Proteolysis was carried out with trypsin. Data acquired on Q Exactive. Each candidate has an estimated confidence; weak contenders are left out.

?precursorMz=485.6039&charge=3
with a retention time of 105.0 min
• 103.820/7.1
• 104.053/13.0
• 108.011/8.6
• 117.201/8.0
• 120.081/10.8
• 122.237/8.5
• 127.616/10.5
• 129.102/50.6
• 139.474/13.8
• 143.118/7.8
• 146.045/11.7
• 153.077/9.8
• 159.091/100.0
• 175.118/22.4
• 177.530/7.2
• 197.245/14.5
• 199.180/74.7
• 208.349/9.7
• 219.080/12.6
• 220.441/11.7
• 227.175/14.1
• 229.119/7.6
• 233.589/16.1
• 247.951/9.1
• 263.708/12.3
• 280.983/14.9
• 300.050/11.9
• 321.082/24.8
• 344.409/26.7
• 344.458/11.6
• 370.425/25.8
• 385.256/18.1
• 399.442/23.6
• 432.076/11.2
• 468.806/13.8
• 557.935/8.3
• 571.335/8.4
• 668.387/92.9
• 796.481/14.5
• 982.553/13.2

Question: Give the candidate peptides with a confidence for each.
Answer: ILDMWKPWPIR, 99%

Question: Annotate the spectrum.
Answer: 104.053 imm. M, 159.091 imm. W, 175.118 y1, 199.180 a2, 227.175 b2, 229.119 int(LD), 385.256 y3, 571.335 y4, 668.387 y5, 796.481 y6, 982.553 y7

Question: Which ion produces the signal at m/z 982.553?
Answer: m/z 982.553, ion y7, the last 7 residues (WKPWPIR), charge 1+.